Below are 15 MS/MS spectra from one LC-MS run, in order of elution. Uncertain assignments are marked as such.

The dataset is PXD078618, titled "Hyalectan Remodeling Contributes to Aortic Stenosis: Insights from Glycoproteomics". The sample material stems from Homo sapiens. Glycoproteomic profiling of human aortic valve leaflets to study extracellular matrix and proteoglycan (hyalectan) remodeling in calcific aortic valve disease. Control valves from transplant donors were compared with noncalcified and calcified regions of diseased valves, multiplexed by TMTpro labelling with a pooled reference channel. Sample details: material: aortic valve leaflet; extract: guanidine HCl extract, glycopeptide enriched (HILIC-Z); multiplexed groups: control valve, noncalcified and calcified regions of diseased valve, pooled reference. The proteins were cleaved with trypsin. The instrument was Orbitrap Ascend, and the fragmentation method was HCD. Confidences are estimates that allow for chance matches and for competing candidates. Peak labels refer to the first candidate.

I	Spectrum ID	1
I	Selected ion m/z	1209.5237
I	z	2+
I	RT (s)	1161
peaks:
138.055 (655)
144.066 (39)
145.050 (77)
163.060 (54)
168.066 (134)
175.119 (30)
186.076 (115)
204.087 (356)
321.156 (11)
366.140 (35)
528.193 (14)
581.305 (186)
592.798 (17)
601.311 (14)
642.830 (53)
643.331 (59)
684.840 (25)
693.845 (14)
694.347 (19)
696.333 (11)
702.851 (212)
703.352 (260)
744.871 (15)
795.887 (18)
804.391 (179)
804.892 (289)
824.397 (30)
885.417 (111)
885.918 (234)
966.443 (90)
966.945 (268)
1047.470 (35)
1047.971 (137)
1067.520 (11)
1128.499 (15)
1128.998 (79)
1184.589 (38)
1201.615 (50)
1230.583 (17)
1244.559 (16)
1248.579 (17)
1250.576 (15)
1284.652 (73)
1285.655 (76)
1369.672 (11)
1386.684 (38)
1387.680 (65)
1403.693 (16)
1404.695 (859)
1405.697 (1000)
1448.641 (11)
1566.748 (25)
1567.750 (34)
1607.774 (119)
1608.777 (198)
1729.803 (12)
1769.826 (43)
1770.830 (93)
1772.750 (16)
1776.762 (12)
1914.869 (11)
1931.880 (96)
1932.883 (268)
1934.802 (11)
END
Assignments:
  138.055 oxonium HexNAc fragment
  144.066 oxonium HexNAc fragment
  168.066 oxonium HexNAc-2H2O
  175.119 y1
  186.076 oxonium HexNAc-H2O
  204.087 oxonium HexNAc
  321.156 y2-NH3
  366.140 oxonium HexHexNAc
  528.193 oxonium Hex2HexNAc
  581.305 y5
  601.311 Y0^2
  696.333 y6
  702.851 Y1^2
  703.352 Y1^2 M+1
  804.391 Y2^2
  804.892 Y2^2 M+1
  885.417 Y3^2
  885.918 Y3^2 M+1
  966.443 Y4^2
  1047.470 Y5^2
  1201.615 Y0
  1404.695 Y1
  1405.697 Y1 M+1
  1607.774 Y2
  1608.777 Y2 M+1
  1769.826 Y3
  1931.880 Y4
Sequence: [TMTpro]-SN[Glycan:HexNAc2Hex5]DSGVYR
Conf.: very likely, 90%
Calculated monoisotopic mass: 2417.0288 Da | Precursor mass error: +1.7 ppm | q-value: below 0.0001

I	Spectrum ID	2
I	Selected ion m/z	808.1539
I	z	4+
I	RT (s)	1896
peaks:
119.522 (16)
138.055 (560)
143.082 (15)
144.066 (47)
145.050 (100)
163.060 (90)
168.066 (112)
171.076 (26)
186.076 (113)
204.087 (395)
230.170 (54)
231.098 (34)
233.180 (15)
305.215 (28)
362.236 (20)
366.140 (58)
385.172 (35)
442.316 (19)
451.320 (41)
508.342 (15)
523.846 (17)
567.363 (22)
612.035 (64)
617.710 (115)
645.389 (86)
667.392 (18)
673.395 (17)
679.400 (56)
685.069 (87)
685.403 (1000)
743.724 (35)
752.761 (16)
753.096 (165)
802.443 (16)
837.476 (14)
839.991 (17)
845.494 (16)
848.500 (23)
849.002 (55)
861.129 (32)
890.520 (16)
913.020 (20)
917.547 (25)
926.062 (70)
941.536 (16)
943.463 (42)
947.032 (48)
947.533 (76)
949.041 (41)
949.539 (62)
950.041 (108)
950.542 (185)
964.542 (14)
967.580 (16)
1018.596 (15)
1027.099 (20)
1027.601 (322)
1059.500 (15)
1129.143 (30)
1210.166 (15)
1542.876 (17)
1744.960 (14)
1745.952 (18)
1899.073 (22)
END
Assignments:
  138.055 oxonium HexNAc fragment
  144.066 oxonium HexNAc fragment
  168.066 oxonium HexNAc-2H2O
  186.076 oxonium HexNAc-H2O
  204.087 oxonium HexNAc
  305.215 intact tag
  362.236 b1
  366.140 oxonium HexHexNAc
  442.316 y2^2
  451.320 y1
  523.846 y3^2
  567.363 y4^2
  617.710 Y0^3
  685.403 Y1^3
  753.096 Y2^3
  861.129 Y4^3
  926.062 Y0^2
  1027.601 Y1^2
  1129.143 Y2^2
  1210.166 Y3^2
Sequence: [TMTpro]-GIN[Glycan:HexNAc2Hex6]ESYK[TMTpro]K[TMTpro]
Conf.: very likely, 90%
Calculated monoisotopic mass: 3228.5840 Da | Precursor mass error: +0.8 ppm | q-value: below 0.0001

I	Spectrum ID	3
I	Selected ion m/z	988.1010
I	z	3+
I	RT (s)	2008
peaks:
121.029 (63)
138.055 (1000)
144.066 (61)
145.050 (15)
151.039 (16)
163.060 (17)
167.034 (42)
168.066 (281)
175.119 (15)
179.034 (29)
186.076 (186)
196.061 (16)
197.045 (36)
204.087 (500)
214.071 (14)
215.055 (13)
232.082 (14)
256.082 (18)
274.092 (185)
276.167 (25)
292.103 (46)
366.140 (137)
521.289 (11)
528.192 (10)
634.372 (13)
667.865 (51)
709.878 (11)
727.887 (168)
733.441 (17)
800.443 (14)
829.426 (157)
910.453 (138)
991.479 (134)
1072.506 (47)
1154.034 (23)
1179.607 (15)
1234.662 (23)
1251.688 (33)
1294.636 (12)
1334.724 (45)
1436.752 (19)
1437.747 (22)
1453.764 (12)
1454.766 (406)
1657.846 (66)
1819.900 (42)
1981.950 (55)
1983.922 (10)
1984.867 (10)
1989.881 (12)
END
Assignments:
  138.055 oxonium HexNAc fragment
  144.066 oxonium HexNAc fragment
  168.066 oxonium HexNAc-2H2O
  175.119 y1
  186.076 oxonium HexNAc-H2O
  204.087 oxonium HexNAc
  274.092 oxonium NeuAc-H2O
  276.167 y2
  292.103 oxonium NeuAc
  366.140 oxonium HexHexNAc
  521.289 b2
  528.192 oxonium Hex2HexNAc
  634.372 b3
  727.887 Y1^2
  733.441 b4
  829.426 Y2^2
  910.453 Y3^2
  991.479 Y4^2
  1072.506 Y5^2
  1251.688 Y0
  1454.766 Y1
  1657.846 Y2
  1819.900 Y3
  1981.950 Y4
Sequence: [TMTpro]-SELVN[Glycan:HexNAc3Hex5NeuAc1]ETR
Conf.: very likely, 90%
Calculated monoisotopic mass: 2961.2768 Da | Precursor mass error: +1.5 ppm | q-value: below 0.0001

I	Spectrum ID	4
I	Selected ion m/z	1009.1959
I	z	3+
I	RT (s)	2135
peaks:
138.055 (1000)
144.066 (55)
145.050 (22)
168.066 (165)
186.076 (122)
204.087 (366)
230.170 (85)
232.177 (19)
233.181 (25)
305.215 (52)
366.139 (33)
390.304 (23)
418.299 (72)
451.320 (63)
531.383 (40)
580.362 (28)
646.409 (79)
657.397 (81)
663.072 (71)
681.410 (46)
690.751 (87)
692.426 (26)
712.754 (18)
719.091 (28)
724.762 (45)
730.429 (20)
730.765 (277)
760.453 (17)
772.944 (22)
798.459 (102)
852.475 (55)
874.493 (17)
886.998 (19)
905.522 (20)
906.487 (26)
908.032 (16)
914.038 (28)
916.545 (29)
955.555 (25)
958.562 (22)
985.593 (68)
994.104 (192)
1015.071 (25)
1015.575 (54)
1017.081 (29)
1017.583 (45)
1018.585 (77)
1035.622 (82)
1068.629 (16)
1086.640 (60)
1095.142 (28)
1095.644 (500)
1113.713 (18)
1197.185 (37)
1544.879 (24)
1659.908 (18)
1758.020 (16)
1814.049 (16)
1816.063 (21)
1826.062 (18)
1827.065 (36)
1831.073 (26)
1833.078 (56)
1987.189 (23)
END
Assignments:
  138.055 oxonium HexNAc fragment
  144.066 oxonium HexNAc fragment
  168.066 oxonium HexNAc-2H2O
  186.076 oxonium HexNAc-H2O
  204.087 oxonium HexNAc
  305.215 intact tag
  366.139 oxonium HexHexNAc
  390.304 a1
  418.299 b1
  451.320 y1
  531.383 b2
  580.362 y2
  646.409 b3
  663.072 Y0^3
  681.410 y3
  730.765 Y1^3
  760.453 b4
  798.459 Y2^3
  852.475 Y3^3
  874.493 b5
  906.487 Y4^3
  994.104 Y0^2
  1095.644 Y1^2
  1113.713 y4
  1197.185 Y2^2
  1987.189 Y0
Sequence: [TMTpro]-LIDNNK[TMTpro]TEK[TMTpro] with an N-glycan of about 1038 Da, composition not settled
Conf.: very likely, 90%

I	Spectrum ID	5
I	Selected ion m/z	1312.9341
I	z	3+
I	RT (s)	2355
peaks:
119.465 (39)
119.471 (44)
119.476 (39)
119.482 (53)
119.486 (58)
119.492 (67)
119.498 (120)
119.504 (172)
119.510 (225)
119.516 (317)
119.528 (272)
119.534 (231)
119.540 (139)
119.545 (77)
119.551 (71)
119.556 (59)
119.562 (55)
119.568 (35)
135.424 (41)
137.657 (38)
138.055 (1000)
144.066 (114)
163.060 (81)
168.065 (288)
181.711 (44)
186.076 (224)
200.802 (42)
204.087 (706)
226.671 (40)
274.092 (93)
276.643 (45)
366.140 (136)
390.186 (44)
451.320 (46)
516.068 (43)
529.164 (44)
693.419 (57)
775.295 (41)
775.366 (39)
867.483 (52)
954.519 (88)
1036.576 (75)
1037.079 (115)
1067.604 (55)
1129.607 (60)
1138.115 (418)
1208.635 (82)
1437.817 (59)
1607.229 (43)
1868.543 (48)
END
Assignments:
  138.055 oxonium HexNAc fragment
  144.066 oxonium HexNAc fragment
  168.065 oxonium HexNAc-2H2O
  186.076 oxonium HexNAc-H2O
  204.087 oxonium HexNAc
  366.140 oxonium HexHexNAc
  451.320 y1
  693.419 y3
  867.483 y5
  954.519 y6
  1036.576 Y0^2
  1037.079 Y0^2 M+1
  1067.604 y7
  1138.115 Y1^2
  1437.817 y11
Sequence: [TMTpro]-SEN[Glycan:HexNAc2Hex9]ASLVLSSSNQK[TMTpro]
Conf.: very likely, 90%
Calculated monoisotopic mass: 3935.7748 Da | Precursor mass error: +1.4 ppm | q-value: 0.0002

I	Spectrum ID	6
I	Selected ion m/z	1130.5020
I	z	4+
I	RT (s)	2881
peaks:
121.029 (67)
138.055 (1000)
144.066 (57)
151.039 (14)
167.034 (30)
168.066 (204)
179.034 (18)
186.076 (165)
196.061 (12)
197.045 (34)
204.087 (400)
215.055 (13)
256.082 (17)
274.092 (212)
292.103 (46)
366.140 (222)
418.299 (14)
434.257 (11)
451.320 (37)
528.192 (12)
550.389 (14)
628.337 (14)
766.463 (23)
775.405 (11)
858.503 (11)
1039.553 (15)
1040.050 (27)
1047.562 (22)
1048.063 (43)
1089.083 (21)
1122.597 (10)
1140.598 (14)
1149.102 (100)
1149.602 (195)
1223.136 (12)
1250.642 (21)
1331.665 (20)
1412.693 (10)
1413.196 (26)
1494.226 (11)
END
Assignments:
  138.055 oxonium HexNAc fragment
  144.066 oxonium HexNAc fragment
  168.066 oxonium HexNAc-2H2O
  186.076 oxonium HexNAc-H2O
  204.087 oxonium HexNAc
  274.092 oxonium NeuAc-H2O
  292.103 oxonium NeuAc
  366.140 oxonium HexHexNAc
  434.257 b1
  451.320 y1
  528.192 oxonium Hex2HexNAc
  550.389 y2
  628.337 b3
  766.463 y4
  775.405 b4
  1047.562 Y0^2
  1048.063 Y0^2 M+1
  1149.102 Y1^2
  1149.602 Y1^2 M+1
  1250.642 Y2^2
  1331.665 Y3^2
  1412.693 Y4^2
  1413.196 Y4^2 M+1
Sequence: [TMTpro]-EGHFYYNISEVK[TMTpro] with an N-glycan of about 2425 Da, composition not settled
Conf.: very likely, 90%

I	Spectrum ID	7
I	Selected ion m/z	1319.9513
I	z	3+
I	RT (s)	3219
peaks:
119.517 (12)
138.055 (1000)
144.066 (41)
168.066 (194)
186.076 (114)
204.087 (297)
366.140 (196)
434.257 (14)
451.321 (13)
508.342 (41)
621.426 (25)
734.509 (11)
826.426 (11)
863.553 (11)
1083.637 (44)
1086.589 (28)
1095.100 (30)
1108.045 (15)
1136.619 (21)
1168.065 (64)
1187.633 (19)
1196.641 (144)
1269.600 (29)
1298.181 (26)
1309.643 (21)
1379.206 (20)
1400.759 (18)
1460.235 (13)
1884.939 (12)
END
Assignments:
  138.055 oxonium HexNAc fragment
  144.066 oxonium HexNAc fragment
  168.066 oxonium HexNAc-2H2O
  186.076 oxonium HexNAc-H2O
  204.087 oxonium HexNAc
  366.140 oxonium HexHexNAc
  434.257 b1
  451.321 y1
  508.342 y2
  621.426 y3
  734.509 y4
  863.553 y5
  1083.637 y7
  1095.100 Y0^2
  1196.641 Y1^2
  1298.181 Y2^2
  1379.206 Y3^2
  1400.759 y10
  1460.235 Y4^2
Sequence: [TMTpro]-EAGNITTDGYEILGK[TMTpro], glycosylated (about 1769 Da of glycan, composition uncertain)
Conf.: very likely, 90%

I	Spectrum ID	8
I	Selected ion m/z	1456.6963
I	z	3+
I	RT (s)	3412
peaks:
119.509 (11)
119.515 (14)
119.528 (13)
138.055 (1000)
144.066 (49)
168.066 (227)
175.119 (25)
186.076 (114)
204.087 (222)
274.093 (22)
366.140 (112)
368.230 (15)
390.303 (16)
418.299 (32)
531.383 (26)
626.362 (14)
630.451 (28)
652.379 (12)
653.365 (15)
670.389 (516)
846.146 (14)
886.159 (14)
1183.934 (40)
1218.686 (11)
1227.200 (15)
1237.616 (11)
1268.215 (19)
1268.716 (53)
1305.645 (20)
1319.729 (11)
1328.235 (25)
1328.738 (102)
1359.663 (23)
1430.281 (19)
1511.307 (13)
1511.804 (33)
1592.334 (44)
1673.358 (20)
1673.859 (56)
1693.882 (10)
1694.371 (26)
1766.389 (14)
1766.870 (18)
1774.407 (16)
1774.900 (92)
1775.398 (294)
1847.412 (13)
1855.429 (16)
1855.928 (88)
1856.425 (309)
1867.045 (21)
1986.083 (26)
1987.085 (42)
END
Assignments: no assignments
Sequence: no reliable match

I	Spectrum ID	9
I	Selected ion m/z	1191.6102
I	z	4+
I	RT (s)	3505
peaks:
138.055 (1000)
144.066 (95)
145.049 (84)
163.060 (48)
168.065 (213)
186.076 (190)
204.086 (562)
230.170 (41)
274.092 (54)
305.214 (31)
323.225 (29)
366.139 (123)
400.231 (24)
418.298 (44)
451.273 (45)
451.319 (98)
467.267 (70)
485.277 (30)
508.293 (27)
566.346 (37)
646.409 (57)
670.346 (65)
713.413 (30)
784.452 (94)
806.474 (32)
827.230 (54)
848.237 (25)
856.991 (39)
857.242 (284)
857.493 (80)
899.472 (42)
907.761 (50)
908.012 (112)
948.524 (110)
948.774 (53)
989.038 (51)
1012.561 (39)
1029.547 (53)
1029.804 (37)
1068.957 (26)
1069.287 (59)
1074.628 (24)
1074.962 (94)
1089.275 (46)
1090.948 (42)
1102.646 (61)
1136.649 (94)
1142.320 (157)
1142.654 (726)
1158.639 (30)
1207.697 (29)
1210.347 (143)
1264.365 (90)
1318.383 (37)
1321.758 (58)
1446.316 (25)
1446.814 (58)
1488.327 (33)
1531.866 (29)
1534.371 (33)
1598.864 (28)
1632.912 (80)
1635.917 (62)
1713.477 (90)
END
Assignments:
  138.055 oxonium HexNAc fragment
  144.066 oxonium HexNAc fragment
  168.065 oxonium HexNAc-2H2O
  186.076 oxonium HexNAc-H2O
  204.086 oxonium HexNAc
  305.214 intact tag
  366.139 oxonium HexHexNAc
  418.298 b1
  451.319 y1
  566.346 y2
  646.409 b3
  713.413 y3
  784.452 y4
  806.474 Y0^4
  857.242 Y1^4
  857.493 Y1^4 M+1
  899.472 y5
  908.012 Y2^4
  948.524 Y3^4
  948.774 Y3^4 M+1
  989.038 Y4^4
  1012.561 y6
  1029.547 Y5^4
  1029.804 Y5^4 M+1
  1074.962 Y0^3
  1142.654 Y1^3
  1210.347 Y2^3
  1264.365 Y3^3
  1318.383 Y4^3
  1713.477 Y1^2
Sequence: [TMTpro]-LIDNNK[TMTpro]TEK[TMTpro]EILDAFDK[TMTpro] carrying about 1541 Da of N-glycan of unsettled composition
Conf.: very likely, 90%

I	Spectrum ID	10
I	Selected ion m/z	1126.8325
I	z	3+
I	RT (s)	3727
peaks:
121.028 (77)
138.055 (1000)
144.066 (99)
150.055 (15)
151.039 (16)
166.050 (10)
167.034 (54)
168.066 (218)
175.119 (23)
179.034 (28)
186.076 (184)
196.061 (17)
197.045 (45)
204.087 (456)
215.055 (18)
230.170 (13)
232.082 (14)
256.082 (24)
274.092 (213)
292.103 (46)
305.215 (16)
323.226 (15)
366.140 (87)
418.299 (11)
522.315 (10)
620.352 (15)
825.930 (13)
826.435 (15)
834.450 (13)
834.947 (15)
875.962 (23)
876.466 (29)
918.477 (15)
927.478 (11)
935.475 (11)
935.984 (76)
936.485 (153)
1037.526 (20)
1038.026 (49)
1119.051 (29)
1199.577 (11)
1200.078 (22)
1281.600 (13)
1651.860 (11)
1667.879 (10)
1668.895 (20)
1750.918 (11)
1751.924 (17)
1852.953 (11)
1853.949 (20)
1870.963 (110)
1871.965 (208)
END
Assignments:
  138.055 oxonium HexNAc fragment
  144.066 oxonium HexNAc fragment
  168.066 oxonium HexNAc-2H2O
  175.119 y1
  186.076 oxonium HexNAc-H2O
  204.087 oxonium HexNAc
  274.092 oxonium NeuAc-H2O
  292.103 oxonium NeuAc
  305.215 intact tag
  366.140 oxonium HexHexNAc
  620.352 y5
  834.450 Y0^2
  834.947 Y0^2 M+1
  935.475 y7
  935.984 Y1^2
  936.485 Y1^2 M+1
  1037.526 Y2^2
  1038.026 Y2^2 M+1
  1199.577 Y4^2
  1200.078 Y4^2 M+1
  1667.879 Y0
  1870.963 Y1
  1871.965 Y1 M+1
Sequence: [TMTpro]-N[Glycan:HexNAc3Hex5NeuAc1]NTVWEFANIR
Conf.: very likely, 90%
Calculated monoisotopic mass: 3377.4729 Da | Precursor mass error: +0.8 ppm | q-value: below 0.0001

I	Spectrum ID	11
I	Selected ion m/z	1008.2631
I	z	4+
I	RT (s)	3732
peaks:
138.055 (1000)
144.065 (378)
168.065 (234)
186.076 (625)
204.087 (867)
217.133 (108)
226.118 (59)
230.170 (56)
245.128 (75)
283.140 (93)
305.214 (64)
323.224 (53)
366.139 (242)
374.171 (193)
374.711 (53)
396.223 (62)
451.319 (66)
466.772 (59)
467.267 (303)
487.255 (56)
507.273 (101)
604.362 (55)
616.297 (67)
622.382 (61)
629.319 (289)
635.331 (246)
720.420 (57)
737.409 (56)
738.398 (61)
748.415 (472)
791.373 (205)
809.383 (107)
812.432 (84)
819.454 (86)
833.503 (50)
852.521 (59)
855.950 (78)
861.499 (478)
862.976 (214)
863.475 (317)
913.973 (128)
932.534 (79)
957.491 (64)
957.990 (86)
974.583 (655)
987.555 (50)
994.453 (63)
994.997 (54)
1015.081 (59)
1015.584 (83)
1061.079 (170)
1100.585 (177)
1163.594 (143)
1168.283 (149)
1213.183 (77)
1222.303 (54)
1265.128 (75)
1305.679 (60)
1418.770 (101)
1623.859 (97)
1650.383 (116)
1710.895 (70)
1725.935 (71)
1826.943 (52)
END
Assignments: no assignments
Sequence: unidentified

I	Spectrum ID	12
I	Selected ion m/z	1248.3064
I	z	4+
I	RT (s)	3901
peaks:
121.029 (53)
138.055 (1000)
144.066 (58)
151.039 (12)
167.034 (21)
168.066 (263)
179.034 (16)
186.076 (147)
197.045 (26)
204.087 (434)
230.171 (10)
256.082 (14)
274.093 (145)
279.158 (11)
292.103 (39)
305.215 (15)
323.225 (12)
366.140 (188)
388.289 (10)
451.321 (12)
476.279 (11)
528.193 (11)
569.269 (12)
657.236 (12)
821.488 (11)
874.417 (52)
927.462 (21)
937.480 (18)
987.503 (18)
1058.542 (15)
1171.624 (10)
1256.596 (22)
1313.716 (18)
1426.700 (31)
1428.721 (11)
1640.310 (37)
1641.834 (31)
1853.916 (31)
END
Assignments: no assignments
Sequence: unknown

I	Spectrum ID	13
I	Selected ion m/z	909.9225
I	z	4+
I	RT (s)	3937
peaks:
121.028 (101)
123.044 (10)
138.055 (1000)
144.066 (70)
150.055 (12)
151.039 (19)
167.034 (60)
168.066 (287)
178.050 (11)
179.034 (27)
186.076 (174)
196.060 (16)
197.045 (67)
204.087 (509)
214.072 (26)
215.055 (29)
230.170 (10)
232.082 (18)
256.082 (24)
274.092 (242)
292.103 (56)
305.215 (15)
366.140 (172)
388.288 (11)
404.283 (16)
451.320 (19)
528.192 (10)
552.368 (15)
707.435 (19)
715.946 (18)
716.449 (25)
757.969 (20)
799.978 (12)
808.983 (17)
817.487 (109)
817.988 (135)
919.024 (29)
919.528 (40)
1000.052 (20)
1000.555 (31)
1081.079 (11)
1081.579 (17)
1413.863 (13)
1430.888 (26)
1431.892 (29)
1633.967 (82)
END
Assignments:
  138.055 oxonium HexNAc fragment
  144.066 oxonium HexNAc fragment
  168.066 oxonium HexNAc-2H2O
  186.076 oxonium HexNAc-H2O
  204.087 oxonium HexNAc
  274.092 oxonium NeuAc-H2O
  292.103 oxonium NeuAc
  305.215 intact tag
  366.140 oxonium HexHexNAc
  404.283 b1
  451.320 y1
  528.192 oxonium Hex2HexNAc
  552.368 y2
  715.946 Y0^2
  716.449 Y0^2 M+1
  817.487 Y1^2
  817.988 Y1^2 M+1
  919.024 Y2^2
  919.528 Y2^2 M+1
  1000.052 Y3^2
  1000.555 Y3^2 M+1
  1081.079 Y4^2
  1081.579 Y4^2 M+1
  1430.888 Y0
  1431.892 Y0 M+1
  1633.967 Y1
Sequence: [TMTpro]-VLN[Glycan:HexNAc4Hex5NeuAc2]FTTK[TMTpro] via the M+1 peak
Conf.: very likely, 90%
Calculated monoisotopic mass: 3634.6514 Da | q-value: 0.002

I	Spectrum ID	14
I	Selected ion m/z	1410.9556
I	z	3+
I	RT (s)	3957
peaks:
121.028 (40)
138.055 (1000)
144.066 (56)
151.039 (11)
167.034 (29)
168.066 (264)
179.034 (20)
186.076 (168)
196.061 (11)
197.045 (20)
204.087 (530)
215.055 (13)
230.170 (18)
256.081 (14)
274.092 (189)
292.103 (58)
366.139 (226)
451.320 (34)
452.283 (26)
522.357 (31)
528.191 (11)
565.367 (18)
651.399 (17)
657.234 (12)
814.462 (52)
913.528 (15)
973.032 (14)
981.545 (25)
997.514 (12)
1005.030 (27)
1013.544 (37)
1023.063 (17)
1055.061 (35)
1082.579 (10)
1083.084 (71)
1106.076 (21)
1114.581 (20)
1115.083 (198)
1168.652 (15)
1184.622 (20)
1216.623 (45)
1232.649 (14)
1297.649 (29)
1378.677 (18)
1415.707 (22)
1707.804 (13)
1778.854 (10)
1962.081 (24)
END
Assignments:
  138.055 oxonium HexNAc fragment
  144.066 oxonium HexNAc fragment
  168.066 oxonium HexNAc-2H2O
  186.076 oxonium HexNAc-H2O
  204.087 oxonium HexNAc
  274.092 oxonium NeuAc-H2O
  292.103 oxonium NeuAc
  366.139 oxonium HexHexNAc
  451.320 y1
  452.283 b1
  522.357 y2
  528.191 oxonium Hex2HexNAc
  565.367 b2
  651.399 y3
  657.234 oxonium HexHexNAcNeuAc
  814.462 y4
  913.528 y5
  1013.544 Y0^2
  1114.581 y7-NH3
  1115.083 Y1^2
  1168.652 y8-CH4SO
  1216.623 Y2^2
  1232.649 y8
  1297.649 Y3^2
  1378.677 Y4^2
Sequence: [TMTpro]-FLN[Glycan:HexNAc4Hex5NeuAc2]DTM[Oxidation]AVYEAK[TMTpro]
Conf.: very likely, 90%
Calculated monoisotopic mass: 4229.8463 Da | Precursor mass error: -0.3 ppm | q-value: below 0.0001

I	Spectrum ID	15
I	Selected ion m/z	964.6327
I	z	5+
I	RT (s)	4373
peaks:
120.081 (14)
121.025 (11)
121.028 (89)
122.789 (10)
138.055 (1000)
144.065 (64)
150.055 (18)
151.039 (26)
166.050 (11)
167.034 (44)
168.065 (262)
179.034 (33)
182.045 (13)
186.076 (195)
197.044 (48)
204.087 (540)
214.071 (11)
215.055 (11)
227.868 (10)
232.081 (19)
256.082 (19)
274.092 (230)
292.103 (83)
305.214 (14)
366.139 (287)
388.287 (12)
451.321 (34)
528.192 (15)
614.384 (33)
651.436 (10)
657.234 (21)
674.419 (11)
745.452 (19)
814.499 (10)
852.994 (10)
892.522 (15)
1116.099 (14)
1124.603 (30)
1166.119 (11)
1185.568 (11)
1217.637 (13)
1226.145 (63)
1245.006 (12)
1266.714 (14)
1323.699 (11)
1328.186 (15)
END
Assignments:
  120.081 immonium F
  138.055 oxonium HexNAc fragment
  144.065 oxonium HexNAc fragment
  168.065 oxonium HexNAc-2H2O
  186.076 oxonium HexNAc-H2O
  204.087 oxonium HexNAc
  274.092 oxonium NeuAc-H2O
  292.103 oxonium NeuAc
  305.214 intact tag
  366.139 oxonium HexHexNAc
  451.321 y1
  528.192 oxonium Hex2HexNAc
  657.234 oxonium HexHexNAcNeuAc
  674.419 b4
  745.452 b5
  892.522 b6
  1124.603 Y0^2
  1226.145 Y1^2
  1266.714 b9
Sequence: [TMTpro]-AGLQAFFQVQEC[Carbamidomethyl]N[Glycan:HexNAc5Hex6NeuAc2]K[TMTpro] via the M+1 peak
Conf.: very likely, 90%
Calculated monoisotopic mass: 4817.1014 Da | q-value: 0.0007